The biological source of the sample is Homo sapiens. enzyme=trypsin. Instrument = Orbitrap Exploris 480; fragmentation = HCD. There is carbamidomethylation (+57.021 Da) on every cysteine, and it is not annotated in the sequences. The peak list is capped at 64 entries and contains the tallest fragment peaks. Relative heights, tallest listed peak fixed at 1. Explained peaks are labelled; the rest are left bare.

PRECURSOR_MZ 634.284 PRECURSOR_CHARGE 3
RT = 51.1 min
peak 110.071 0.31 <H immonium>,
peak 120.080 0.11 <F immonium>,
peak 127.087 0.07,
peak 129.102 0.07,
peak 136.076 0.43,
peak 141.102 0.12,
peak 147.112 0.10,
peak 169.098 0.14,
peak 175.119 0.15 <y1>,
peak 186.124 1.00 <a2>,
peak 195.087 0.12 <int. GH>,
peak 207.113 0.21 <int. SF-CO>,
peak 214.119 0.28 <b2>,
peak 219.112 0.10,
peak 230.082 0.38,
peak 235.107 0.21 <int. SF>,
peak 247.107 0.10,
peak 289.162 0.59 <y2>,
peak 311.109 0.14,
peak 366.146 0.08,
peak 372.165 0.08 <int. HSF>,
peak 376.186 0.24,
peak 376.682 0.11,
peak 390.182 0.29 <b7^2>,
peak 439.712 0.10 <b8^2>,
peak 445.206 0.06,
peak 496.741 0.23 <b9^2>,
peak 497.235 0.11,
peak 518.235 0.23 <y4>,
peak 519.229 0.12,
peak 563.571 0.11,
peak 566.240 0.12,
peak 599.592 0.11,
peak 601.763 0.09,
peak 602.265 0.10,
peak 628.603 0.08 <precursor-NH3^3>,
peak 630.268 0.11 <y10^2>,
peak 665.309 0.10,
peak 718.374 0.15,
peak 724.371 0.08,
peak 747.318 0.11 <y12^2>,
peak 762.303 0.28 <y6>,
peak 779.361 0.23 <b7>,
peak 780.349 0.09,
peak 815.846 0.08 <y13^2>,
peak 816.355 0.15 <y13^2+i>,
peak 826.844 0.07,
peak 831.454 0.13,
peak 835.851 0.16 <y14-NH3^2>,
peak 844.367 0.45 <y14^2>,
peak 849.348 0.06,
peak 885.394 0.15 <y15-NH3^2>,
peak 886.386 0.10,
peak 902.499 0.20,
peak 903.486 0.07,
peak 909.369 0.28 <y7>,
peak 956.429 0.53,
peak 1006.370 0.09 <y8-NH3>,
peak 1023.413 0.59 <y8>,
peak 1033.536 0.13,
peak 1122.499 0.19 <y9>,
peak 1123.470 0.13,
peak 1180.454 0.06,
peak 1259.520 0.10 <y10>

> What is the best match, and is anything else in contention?
NVGHSFHVNFEDNDNR, probability 99%

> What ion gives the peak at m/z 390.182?
The m/z 390.182 peak is b7^2, meaning the first 7 residues (NVGHSFH), charge 2+.